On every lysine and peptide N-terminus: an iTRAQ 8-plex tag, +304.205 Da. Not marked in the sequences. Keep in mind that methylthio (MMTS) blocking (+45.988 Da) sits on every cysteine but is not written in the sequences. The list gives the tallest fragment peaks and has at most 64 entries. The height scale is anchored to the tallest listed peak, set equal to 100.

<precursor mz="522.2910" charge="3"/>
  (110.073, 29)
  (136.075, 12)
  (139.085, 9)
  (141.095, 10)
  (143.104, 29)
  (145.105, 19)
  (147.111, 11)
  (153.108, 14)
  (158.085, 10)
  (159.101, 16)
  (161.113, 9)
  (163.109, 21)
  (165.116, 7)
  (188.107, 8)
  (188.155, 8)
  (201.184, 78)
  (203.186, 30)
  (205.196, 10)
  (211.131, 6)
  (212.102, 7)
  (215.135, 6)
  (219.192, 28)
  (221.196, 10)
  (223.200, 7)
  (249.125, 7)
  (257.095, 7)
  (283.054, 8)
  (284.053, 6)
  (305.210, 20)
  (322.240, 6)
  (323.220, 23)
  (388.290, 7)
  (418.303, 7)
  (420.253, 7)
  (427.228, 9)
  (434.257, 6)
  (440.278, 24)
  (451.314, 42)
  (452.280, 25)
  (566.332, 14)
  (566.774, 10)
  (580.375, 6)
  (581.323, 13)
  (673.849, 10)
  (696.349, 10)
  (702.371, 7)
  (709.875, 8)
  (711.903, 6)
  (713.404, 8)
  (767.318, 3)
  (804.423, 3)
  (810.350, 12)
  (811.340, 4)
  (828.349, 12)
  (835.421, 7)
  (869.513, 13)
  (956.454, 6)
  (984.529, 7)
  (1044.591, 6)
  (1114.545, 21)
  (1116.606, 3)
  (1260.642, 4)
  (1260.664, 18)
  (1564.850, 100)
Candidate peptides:
* FEDRFDK (98%)
Chemical formula: C57[13C]14H109N17[15N]2O20; Precursor mass error: +0.3 ppm; Share of listed intensity explained: 28%; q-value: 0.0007; Protein match: Transmembrane 9 superfamily member 3 (TM9SF3, Q9HD45); Residues: 204-210; Protein's organism: Homo sapiens; Measured neutral mass: 1563.851 Da; Order not shown by the fragments: R4-D6
Annotated peaks: y1 +K 451.314, y4 +RFD 869.513, b1 +F 452.280, b2 +E 581.323, b3 +D 696.349, b6 +RFD 1114.545, b4-NH3 835.421, parent 1564.850, tag ion 305.210

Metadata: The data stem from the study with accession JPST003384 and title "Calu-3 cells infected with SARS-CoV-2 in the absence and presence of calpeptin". This one is from Homo sapiens. Experimental condition: strain: Calu-3; material: cells. Cleaved with trypsin. Analysis was carried out on TripleTOF 5600.